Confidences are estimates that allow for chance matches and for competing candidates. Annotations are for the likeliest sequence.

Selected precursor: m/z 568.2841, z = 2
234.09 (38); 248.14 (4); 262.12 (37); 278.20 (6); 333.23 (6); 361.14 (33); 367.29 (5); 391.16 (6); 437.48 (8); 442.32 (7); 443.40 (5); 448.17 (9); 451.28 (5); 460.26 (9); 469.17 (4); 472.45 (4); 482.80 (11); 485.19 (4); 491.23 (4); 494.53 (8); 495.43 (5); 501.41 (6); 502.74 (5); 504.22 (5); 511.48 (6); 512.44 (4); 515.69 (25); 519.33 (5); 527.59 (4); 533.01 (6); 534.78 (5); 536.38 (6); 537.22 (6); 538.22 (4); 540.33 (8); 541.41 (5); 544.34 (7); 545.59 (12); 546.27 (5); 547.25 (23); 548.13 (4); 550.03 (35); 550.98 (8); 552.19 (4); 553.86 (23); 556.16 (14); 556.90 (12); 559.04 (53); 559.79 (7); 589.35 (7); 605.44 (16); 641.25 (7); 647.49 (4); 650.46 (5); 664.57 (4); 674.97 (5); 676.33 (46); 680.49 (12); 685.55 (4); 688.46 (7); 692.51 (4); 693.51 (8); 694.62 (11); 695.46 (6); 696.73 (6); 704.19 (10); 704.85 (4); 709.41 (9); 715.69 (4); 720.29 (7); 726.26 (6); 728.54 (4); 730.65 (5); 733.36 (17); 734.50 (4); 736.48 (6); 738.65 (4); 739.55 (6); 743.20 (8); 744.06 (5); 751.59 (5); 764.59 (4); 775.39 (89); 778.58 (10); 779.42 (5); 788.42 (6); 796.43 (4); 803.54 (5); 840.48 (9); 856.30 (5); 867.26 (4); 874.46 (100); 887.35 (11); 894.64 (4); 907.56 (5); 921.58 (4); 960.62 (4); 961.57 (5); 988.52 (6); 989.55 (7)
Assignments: 448.17 y4, 547.25 y5 +V, 676.33 y6 +E, 775.39 y7 +V, 874.46 y8 +V, 262.12 b2 +(+57.02)-GF, 361.14 b3 +V, 460.26 b4 +V, 589.35 b5 +E, 688.46 b6 +V, 989.55 b9 +DGE, 442.32 b4-H2O, 234.09 a2, 559.04 parent-H2O^2+, 548.13 y5 isotope
Call: (+57.02)-GFVVEVDGEK, 60%

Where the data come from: The sample was sourced from Staphylococcus aureus subsp. aureus str. Newman. Conditions of this sample: strain: Newman; material: cells; medium: chemically defined medium without methionine; treatment: methionine addition after methionine deprivation; dose: 10 mM methionine; time: 240 min after methionine addition; method: Orbitrap Elite, label-free. Cleavage enzyme: trypsin. Fragmentation | CID. Fragment masses are of low resolution, good to about 0.5 m/z.